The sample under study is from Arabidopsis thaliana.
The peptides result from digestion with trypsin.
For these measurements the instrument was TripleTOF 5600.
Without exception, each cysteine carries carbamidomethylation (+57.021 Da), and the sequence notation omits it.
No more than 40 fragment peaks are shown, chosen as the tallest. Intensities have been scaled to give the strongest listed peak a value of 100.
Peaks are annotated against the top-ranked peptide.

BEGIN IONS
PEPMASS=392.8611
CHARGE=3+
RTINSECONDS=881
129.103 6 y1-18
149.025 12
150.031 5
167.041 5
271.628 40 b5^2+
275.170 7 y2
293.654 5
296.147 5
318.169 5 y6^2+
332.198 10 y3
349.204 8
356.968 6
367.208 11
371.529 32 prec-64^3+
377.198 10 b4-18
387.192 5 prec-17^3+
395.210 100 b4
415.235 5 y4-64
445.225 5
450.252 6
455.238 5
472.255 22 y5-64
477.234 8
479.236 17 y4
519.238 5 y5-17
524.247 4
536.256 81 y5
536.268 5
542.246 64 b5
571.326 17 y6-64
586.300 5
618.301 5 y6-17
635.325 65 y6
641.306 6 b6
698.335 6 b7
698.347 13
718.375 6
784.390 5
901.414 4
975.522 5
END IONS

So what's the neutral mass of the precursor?
Neutral mass: 1175.561 Da; formula: (m/z − 1.00728) × 3.

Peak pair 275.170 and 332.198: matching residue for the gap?
The spacing comes out at 57.028. That corresponds to glycine (G), residue mass 57.021.

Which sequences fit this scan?
HTGVM[Oxidation]VGM[Oxidation]GQK - very strong